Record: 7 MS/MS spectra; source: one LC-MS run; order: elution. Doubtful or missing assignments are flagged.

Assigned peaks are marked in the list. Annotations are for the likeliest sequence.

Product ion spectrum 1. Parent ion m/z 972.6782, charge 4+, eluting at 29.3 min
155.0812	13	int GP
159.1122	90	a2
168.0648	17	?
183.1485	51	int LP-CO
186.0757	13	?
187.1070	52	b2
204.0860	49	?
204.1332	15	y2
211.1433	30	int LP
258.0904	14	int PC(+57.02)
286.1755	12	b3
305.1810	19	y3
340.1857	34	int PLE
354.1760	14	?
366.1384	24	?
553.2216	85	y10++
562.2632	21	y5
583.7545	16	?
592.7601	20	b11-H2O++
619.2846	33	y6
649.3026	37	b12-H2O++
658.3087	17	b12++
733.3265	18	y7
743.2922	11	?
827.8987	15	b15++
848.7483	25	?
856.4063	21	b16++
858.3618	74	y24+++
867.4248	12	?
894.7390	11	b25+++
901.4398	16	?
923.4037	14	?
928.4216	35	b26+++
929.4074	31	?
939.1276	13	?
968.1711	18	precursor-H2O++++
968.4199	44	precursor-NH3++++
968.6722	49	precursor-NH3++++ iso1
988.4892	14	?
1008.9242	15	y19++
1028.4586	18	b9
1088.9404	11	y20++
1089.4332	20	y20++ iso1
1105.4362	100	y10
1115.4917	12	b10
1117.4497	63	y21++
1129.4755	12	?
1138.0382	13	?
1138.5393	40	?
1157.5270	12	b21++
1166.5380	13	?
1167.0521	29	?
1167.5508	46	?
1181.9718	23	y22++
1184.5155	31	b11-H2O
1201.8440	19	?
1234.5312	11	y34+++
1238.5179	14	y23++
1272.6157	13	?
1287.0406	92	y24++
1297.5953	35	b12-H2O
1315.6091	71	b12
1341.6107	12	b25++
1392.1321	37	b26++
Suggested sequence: SVVC(+57.02)MTNHVSSLPLEGC(+57.02)GNN(+0.98)RPAEATPC(+57.02)DNGPC(+57.02)TGK, 65% / SVVC(+57.02)MTNHVSSLPLEGC(+57.02)GN(+0.98)NRPAEATPC(+57.02)DNGPC(+57.02)TGK, 30%

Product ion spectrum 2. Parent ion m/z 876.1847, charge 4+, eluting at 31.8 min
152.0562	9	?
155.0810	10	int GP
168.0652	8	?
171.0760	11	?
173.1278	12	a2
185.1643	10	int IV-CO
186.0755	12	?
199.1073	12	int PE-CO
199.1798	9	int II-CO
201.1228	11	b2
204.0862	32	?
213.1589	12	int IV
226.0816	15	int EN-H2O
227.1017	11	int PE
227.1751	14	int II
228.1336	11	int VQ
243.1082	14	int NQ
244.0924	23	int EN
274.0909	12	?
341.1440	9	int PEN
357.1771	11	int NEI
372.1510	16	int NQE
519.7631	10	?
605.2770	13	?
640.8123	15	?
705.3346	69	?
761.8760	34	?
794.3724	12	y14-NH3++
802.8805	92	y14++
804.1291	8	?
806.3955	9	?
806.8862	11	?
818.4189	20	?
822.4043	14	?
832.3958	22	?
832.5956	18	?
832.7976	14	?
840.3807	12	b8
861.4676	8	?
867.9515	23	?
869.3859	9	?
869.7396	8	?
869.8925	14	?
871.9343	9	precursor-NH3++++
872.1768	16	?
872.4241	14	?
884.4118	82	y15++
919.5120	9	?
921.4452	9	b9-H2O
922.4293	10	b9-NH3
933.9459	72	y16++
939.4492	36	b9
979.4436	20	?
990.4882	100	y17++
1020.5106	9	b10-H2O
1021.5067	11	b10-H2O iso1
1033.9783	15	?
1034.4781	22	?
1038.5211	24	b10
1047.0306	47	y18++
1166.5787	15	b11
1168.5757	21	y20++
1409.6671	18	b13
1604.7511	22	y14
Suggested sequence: SLGPNQENVVQNEIIVYPENTEDNMKN(+0.98)GVKK, 30% / SLGPNQENVVQNEIIVYPENTEDN(+0.98)MKNGVKK, 5%

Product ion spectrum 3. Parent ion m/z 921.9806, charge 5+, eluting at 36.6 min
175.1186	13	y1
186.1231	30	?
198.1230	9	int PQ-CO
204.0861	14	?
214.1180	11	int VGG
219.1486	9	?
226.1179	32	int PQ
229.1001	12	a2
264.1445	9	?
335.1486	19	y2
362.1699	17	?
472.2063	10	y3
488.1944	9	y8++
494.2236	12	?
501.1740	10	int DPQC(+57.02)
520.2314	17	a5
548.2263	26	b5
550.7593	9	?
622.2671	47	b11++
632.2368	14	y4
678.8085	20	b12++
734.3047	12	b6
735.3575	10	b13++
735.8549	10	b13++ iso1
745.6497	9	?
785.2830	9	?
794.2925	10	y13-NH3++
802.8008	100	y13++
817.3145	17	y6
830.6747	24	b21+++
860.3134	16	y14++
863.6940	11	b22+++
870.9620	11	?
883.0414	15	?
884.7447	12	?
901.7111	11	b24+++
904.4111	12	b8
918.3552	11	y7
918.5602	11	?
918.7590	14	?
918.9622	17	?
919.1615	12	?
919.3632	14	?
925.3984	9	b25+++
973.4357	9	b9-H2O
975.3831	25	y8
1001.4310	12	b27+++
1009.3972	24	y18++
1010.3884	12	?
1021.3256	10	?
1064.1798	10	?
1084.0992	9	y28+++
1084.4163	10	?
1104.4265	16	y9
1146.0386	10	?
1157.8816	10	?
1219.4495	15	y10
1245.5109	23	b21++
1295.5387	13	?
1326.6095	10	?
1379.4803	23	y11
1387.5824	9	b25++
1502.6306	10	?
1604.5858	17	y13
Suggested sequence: C(+39.99)LPGHWGLSHDLLGC(+57.02)RPC(+57.02)DC(+57.02)DVGGALDPQC(+57.02)DEGTGQC(+57.02)HC(+57.02)R, 70%

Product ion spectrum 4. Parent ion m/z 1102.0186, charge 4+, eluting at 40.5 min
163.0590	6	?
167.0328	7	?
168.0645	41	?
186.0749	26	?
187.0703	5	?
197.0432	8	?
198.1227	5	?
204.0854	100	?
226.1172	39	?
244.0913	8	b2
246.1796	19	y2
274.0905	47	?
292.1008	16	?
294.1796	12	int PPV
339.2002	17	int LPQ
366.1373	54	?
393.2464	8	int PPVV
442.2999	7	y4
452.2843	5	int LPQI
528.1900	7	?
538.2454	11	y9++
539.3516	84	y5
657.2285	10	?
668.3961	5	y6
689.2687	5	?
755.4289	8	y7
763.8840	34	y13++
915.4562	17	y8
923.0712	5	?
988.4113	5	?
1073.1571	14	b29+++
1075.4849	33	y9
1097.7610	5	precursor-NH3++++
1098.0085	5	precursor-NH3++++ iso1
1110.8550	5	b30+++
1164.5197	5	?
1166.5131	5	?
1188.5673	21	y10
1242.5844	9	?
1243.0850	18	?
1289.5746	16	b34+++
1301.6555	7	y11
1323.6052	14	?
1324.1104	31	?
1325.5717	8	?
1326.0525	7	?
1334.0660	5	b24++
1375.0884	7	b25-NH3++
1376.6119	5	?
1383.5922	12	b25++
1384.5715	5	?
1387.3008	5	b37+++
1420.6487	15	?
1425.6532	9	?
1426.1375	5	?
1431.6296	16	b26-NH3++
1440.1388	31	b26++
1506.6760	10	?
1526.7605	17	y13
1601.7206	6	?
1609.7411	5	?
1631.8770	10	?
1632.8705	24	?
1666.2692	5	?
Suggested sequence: QDMGEEAEEEPQKVN(+0.98)GEVSHVDIDVLPQIIC(+57.02)C(+57.02)SEPPVVK, 85%
PTMs: deamidation on N15, carbamidomethylation on C31 and carbamidomethylation on C32 | Calculated monoisotopic mass: 4404.0447 Da | Backbone bonds with an ion: 13 of 38

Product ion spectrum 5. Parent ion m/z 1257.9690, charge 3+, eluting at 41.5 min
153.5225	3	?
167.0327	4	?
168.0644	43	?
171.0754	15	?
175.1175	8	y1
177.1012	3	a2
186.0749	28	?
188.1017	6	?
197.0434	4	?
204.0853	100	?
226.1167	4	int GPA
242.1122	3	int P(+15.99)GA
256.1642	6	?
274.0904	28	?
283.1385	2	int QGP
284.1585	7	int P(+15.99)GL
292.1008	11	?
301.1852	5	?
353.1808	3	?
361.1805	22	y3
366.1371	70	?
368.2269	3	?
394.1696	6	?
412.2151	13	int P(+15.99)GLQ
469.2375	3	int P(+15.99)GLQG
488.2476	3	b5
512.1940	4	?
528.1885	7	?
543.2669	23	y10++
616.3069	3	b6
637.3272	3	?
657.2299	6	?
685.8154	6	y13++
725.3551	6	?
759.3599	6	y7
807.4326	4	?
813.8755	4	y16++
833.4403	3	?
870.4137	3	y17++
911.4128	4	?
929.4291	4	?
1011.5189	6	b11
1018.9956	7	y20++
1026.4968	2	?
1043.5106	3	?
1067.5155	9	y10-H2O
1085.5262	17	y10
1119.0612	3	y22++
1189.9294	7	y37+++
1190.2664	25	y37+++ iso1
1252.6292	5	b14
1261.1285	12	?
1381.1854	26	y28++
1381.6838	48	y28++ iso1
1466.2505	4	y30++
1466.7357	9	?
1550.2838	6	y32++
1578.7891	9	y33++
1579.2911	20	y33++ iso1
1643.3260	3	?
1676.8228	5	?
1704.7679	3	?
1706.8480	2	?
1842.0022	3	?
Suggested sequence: GFP(+15.99)GLQGPAGLP(+15.99)GAP(+15.99)GISLPSLIAGQP(+15.99)GDP(+15.99)GRP(+15.99)GLDGER, 35%

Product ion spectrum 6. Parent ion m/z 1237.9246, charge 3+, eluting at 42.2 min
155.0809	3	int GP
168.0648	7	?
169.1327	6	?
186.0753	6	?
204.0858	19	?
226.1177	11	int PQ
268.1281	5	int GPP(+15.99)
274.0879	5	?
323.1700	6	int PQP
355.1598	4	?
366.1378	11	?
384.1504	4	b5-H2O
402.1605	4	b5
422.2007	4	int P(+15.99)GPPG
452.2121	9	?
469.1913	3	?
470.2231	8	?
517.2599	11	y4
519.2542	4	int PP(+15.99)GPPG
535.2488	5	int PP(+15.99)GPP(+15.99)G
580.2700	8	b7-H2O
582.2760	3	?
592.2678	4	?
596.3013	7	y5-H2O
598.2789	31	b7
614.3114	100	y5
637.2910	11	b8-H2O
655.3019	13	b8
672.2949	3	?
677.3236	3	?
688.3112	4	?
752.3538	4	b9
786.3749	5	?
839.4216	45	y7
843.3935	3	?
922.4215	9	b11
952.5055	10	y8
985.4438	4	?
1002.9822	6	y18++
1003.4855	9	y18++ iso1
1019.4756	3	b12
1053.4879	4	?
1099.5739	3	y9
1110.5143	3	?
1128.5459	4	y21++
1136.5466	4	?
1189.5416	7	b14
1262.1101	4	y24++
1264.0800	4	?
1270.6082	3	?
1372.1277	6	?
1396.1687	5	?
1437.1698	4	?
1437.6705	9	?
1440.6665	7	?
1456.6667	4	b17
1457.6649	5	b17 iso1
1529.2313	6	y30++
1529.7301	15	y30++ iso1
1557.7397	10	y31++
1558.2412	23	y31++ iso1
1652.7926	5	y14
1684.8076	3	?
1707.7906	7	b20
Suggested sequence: TGDAGPVGPP(+15.99)GPP(+15.99)GPP(+15.99)GPPGPPSAGFDFSFLPQPP(+15.99)QEK, 20% / TGDAGPVGPP(+15.99)GPP(+15.99)GPPGPP(+15.99)GPPSAGFDFSFLPQPP(+15.99)QEK, 15%

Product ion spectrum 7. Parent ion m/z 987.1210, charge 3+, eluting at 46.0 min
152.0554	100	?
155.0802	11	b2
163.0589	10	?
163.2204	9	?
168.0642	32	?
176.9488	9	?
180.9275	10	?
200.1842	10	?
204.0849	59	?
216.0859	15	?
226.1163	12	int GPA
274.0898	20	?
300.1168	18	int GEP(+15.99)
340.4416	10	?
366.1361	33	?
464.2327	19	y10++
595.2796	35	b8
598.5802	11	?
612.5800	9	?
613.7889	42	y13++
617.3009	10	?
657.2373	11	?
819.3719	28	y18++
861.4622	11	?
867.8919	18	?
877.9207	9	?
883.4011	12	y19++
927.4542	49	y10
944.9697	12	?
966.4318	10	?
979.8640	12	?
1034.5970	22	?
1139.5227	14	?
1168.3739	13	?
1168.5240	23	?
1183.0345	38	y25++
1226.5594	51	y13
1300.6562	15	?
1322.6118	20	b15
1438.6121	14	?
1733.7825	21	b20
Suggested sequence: GPP(+15.99)GAAGAP(+15.99)GPQGFQGPAGEP(+15.99)GEP(+15.99)GQTGPAGAR, 35%

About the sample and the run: The enzyme used for digestion was trypsin. Ions fragmented via HCD.